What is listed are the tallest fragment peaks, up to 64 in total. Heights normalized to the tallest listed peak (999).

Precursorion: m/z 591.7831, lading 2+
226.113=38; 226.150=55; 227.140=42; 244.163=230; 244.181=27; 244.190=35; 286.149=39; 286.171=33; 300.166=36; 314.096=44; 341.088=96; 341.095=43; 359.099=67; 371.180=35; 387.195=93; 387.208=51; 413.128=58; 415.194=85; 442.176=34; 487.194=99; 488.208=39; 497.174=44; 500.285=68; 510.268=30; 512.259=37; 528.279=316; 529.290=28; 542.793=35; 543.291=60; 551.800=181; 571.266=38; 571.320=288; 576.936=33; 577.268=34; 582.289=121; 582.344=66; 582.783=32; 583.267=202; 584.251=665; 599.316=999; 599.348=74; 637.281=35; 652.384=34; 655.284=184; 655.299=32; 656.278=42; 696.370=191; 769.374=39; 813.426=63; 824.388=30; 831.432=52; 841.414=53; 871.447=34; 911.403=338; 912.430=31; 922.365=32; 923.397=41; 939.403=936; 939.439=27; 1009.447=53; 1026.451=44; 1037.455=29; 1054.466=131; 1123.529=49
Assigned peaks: [(227.14, "y2-NH3"), (244.16, "y2"), (286.15, "b2"), (300.17, "b5^2"), (341.09, "internal PY[+79.9663]"), (387.20, "a3"), (415.19, "b3"), (487.19, "y3"), (500.29, "a4"), (510.27, "b4-H2O"), (528.28, "b4"), (542.79, "prec-H3PO4^2"), (571.32, "a5"), (582.29, "b5-NH3"), (582.78, "prec-H2O^2"), (583.27, "prec-NH3^2"), (584.25, "y4"), (599.32, "b5"), (655.28, "y5"), (696.37, "b6"), (911.40, "a7"), (922.37, "b7-NH3"), (939.40, "b7"), (1009.45, "y8-NH3"), (1026.45, "y8")]
Putative peptide: REELAPY[+79.9663]PK, probability 0.99
Modifications: phosphorylation on Y7 | Molecular formula: C50H80N13O18P | Bonds covered: 7 of 8 | From protein: Polyglutamine-binding protein 1 (PQBP1, O60828) | Organism: Homo sapiens | Order not fixed by the main ion series: P8-K9

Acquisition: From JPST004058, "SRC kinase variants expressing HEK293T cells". Sample from Homo sapiens. Experimental condition: strain: HEK293T; material: cell lysate; extract: TiO2 phosphopeptide enrichment. The digestion used trypsin.